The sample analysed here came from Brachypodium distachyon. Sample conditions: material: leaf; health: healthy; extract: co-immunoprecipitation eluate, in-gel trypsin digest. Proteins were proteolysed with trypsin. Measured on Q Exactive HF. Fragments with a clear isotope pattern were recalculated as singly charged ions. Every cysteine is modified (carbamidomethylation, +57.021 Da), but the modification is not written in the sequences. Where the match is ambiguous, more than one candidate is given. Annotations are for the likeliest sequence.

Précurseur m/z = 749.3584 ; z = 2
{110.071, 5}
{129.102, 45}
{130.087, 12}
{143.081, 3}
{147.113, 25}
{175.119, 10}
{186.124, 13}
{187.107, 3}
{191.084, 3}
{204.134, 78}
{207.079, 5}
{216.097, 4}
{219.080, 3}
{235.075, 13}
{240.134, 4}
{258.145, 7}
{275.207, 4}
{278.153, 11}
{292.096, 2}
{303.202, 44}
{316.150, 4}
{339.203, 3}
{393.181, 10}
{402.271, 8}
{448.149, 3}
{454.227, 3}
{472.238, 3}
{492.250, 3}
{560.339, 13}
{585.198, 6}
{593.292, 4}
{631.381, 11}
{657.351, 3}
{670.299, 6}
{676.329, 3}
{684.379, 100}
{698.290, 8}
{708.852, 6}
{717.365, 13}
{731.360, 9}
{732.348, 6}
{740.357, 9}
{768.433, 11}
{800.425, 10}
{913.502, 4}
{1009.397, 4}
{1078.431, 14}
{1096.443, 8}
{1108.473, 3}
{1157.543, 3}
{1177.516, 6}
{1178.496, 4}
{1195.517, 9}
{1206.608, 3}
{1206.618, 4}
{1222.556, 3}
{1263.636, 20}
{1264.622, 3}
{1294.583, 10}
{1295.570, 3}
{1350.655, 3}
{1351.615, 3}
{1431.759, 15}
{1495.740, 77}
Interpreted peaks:
- 147.11: y1 +K
- 204.13: y2 +G
- 303.20: y3 +V
- 402.27: y4 +V
- 560.34: y6 +GT
- 631.38: y7 +A
- 768.43: y8 +H
- 1206.62: y12
- 1263.64: y13 +G
- 235.08: b2 +M[Oxidation]S
- 292.10: b3 +G
- 1096.44: b11
- 1195.52: b12 +V
- 1294.58: b13 +V
- 1351.62: b14 +G
- 129.10: y1-H2O
- 130.09: y1-NH3
- 186.12: y2-H2O
- 187.11: y2-NH3
- 1078.43: b11-H2O
- 1177.52: b12-H2O
- 207.08: a2
- 740.36: precursor-H2O(2+)
- 240.13: int GTV-H2O
- 258.15: int GTV
- 110.07: imm H
Rank 1: M[Oxidation]SGGDH[Oxidation]IHAGTVVGK, probability 70%
Measured neutral mass: 1496.702 Da